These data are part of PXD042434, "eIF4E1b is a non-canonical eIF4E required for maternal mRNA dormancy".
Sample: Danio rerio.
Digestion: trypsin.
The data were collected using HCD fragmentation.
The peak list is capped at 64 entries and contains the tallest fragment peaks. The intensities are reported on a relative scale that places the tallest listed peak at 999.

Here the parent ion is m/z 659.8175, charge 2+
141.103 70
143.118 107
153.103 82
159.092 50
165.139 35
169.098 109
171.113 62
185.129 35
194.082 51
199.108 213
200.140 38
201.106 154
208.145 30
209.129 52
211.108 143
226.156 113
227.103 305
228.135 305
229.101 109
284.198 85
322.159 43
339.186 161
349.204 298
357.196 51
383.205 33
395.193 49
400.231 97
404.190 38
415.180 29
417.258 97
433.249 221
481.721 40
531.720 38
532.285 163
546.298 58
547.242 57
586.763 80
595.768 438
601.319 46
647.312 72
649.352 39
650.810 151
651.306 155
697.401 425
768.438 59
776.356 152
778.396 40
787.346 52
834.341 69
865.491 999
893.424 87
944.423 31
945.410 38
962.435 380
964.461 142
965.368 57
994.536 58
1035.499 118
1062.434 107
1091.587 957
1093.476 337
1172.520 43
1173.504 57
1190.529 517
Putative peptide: KPMWEDDRNK
Match confidence: almost certain, 99%
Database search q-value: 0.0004; Organism: Danio rerio; Observed mass: 1317.620 Da; Peptide ends: one end was not made by the enzyme; Stretches of unproven order: R8-N9
Fragment assignments:
141.103 70 unknown
143.118 107 unknown
153.103 82 unknown
159.092 50 imm. W
165.139 35 unknown
169.098 109 unknown
171.113 62 unknown
185.129 35 unknown
194.082 51 unknown
199.108 213 unknown
200.140 38 unknown
201.106 154 unknown
208.145 30 b2-18
209.129 52 b2-17
211.108 143 unknown
226.156 113 b2
227.103 305 unknown
228.135 305 unknown
229.101 109 unknown
284.198 85 unknown
322.159 43 unknown
339.186 161 b3-18
349.204 298 unknown
357.196 51 b3
383.205 33 unknown
395.193 49 unknown
400.231 97 y3-17
404.190 38 unknown
415.180 29 internal PMW
417.258 97 y3
433.249 221 unknown
481.721 40 y7^2
531.720 38 unknown
532.285 163 y4
546.298 58 unknown
547.242 57 y8^2
586.763 80 b9^2
595.768 438 y9^2
601.319 46 unknown
647.312 72 y5
649.352 39 unknown
650.810 151 parent-18^2
651.306 155 parent-17^2
697.401 425 unknown
768.438 59 unknown
776.356 152 y6
778.396 40 unknown
787.346 52 b6
834.341 69 unknown
865.491 999 unknown
893.424 87 unknown
944.423 31 y7-18
945.410 38 y7-17
962.435 380 y7
964.461 142 unknown
965.368 57 unknown
994.536 58 unknown
1035.499 118 unknown
1062.434 107 unknown
1091.587 957 unknown
1093.476 337 y8
1172.520 43 b9
1173.504 57 y9-17
1190.529 517 y9